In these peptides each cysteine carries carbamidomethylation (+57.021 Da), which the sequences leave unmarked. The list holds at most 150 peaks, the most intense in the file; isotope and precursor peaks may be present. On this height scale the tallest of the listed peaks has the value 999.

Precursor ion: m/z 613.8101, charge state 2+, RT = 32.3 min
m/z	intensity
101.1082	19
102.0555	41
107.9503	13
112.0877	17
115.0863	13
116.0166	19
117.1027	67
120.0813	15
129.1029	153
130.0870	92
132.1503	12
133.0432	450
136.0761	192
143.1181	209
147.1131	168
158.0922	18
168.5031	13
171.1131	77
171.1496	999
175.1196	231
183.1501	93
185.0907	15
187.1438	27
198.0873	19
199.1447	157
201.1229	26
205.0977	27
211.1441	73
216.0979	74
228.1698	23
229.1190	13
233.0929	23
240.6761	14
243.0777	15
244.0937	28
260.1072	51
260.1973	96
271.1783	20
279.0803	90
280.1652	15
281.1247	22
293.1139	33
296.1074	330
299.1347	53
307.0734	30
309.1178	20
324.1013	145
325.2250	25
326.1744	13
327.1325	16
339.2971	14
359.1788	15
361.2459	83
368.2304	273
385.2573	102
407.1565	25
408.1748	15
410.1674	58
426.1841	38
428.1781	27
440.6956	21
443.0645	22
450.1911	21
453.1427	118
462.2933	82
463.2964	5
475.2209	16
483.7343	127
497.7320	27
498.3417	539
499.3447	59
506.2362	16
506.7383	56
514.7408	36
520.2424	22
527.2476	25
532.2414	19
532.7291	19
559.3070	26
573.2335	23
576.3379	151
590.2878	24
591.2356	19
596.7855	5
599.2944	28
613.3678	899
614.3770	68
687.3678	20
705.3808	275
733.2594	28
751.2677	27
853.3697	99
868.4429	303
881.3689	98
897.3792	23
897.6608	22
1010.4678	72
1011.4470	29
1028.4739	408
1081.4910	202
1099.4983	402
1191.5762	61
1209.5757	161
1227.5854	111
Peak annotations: 171.1496 a2, 133.0432 imm C(cam), 1028.4739 y8, 868.4429 y7, 705.3808 y6, 136.0761 imm Y, 147.1131 y1, 199.1447 b2, 129.1029 y1-H2O, 576.3379 y5, 453.1427 int(CYE), 260.1973 y2, 130.0870 y1-NH3, 361.2459 y3, 462.2933 y4, 1010.4678 y8-H2O, 102.0555 imm E, 514.7408 y8++, 1011.4470 y8-NH3, 559.3070 y5-NH3, 407.1565 int(YEN), 687.3678 y6-H2O, 101.1082 imm K, 359.1788 b3, 463.2964 y4 13C
Best candidate: VVCYENTTLK - very strong
Modifications: only the fixed ones
Chemical formula: C53H87N13O18S
Monoisotopic mass: 1225.6013 Da
Mass error: +3.6 ppm
Intensity explained: 41%
Cleavages seen: 8 of 9
Protein: UDP-N-acetylmuramoyl-tripeptide--D-alanyl-D-alanine ligase (murF, A0A0B7GQD6)
Observed mass: 1225.606 Da

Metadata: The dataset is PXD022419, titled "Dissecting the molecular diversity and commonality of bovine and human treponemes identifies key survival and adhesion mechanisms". Conditions of this sample: material: cell pellet. The protease used was trypsin. The mass spectrometer was Q Exactive.